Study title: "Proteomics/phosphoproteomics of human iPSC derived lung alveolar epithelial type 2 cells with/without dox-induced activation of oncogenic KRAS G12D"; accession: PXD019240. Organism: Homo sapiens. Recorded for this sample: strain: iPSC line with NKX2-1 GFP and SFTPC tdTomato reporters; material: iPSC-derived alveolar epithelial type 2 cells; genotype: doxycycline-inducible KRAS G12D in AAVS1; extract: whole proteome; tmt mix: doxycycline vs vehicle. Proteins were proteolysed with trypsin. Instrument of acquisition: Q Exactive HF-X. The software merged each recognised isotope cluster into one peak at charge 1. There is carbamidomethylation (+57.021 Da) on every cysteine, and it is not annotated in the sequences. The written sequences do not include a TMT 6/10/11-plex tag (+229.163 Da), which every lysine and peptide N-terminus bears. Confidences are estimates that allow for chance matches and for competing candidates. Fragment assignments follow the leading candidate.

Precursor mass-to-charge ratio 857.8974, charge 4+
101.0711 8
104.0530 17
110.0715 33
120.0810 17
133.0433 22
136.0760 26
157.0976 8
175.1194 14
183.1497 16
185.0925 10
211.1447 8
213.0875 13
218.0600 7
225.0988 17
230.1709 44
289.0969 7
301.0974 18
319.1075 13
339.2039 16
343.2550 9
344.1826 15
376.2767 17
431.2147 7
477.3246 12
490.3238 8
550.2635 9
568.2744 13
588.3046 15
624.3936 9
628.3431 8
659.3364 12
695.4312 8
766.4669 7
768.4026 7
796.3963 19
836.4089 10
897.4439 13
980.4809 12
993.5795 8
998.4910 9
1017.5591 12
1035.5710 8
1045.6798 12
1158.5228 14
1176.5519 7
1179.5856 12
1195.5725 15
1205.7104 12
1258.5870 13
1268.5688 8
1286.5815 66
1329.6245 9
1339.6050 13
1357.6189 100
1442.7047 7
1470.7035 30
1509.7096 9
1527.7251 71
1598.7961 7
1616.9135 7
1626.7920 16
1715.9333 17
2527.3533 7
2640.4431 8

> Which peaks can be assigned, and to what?
344.18 (y3), 431.21 (y4), 568.27 (y5), 1179.59 (y10), 588.30 (b3), 659.34 (b4), 796.40 (b5), 897.44 (b6), 998.49 (b7), 1158.52 (b8), 1286.58 (b9), 1357.62 (b10), 1470.70 (b11), 1527.73 (b12), 1626.79 (b13), 550.26 (y5-H2O), 980.48 (b7-H2O), 1268.57 (b9-H2O), 1339.61 (b10-H2O), 1509.71 (b12-H2O), 768.40 (a5), 1258.59 (a9), 1329.62 (a10), 1442.70 (a11), 1598.80 (a13), 157.10 (int. GV), 183.15 (int. PL-CO), 185.09 (int. SP), 211.14 (int. PL), 213.09 (int. PD), 218.06 (int. CG), 225.10 (int. HS), 289.10 (int. CQ), 301.10 (int. CGT-H2O), 319.11 (int. CGT), 339.20 (int. PLQ), 101.07 (Imm-Q), 104.05 (Imm-M), 110.07 (Imm-H), 133.04 (Imm-C(cam)), 230.17 (tag ion)

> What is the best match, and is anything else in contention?
GWDAHTTCQALGVCGTMSSPLQCIHSPDL [99%]

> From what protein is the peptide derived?
Pulmonary surfactant-associated protein B (SFTPB, P07988), residues 353 to 381.

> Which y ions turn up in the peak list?
y3, y4, y5 and y10.